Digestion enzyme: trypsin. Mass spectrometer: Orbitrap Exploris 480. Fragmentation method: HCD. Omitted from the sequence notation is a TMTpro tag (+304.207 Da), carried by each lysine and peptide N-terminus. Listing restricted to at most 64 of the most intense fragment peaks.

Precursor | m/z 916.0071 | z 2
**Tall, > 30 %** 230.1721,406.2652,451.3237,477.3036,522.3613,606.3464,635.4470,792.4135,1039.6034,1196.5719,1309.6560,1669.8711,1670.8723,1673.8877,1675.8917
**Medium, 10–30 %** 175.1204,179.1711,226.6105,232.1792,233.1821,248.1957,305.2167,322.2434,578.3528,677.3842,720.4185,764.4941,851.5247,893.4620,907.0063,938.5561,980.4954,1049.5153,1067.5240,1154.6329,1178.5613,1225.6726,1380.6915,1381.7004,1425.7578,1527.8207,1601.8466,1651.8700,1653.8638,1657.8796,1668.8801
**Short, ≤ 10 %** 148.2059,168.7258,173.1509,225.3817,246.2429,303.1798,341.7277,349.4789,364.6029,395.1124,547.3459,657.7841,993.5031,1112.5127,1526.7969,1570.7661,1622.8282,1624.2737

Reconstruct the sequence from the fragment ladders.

The precursor ion (m/z 916.0071, charge 2+) has a neutral mass of 1830.000 Da.

The y series goes from the C-terminus, and its starting value is water plus a proton (19.018):
y1 451.3237: +432.3059 = K(+304.21)
y2 522.3613: +71.0376 = A
y3 635.4470: +113.0857 = L/I
y4 764.4941: +129.0471 = E
y5 851.5247: +87.0306 = S
y6 938.5561: +87.0314 = S
y7 1039.6034: +101.0473 = T
y8 1154.6329: +115.0295 = D
y9 1225.6726: +71.0397 = A
y11 1425.7578: +200.0852 = a gap, perhaps A + E
From the last y ion to the whole peptide (MH+): 405.25 = T with the terminal +304.21

b ions read from the N-terminal end; the starting point is a proton (1.007):
b1 406.2652: +405.2579 = T with the terminal +304.21
b2 477.3036: +71.0384 = A
b3 606.3464: +129.0428 = E
b4 677.3842: +71.0378 = A
b5 792.4135: +115.0293 = D
b6 893.4620: +101.0485 = T
b7 980.4954: +87.0334 = S
b8 1067.5240: +87.0286 = S
b9 1196.5719: +129.0479 = E
b10 1309.6560: +113.0841 = L/I
b11 1380.6915: +71.0355 = A
Delta (MH+ - H2O - last b): 432.30 = K(+304.21)

Matched peptide: TAEADTSSELAK. Calculated mass: 1829.987 Da. These steps cannot tell L from I.

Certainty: 0.99
Fragment matches:
  451.3237 y1
  522.3613 y2
  792.4135 b5
  606.3464 b3
  1196.5719 b9
  406.2652 b1
  1039.6034 y7
  635.4470 y3
  1309.6560 b10
  477.3036 b2
  305.2167 tag ion
  677.3842 b4
  893.4620 b6
  1381.7004 b11 iso1
  851.5247 y5
  938.5561 y6
  1225.6726 y9
  1380.6915 b11
  980.4954 b7
  1178.5613 b9-H2O
  1154.6329 y8
  1067.5240 b8
  764.4941 y4
  907.0063 p-H2O(2+)
  1425.7578 y11
  1049.5153 b8-H2O
  578.3528 a3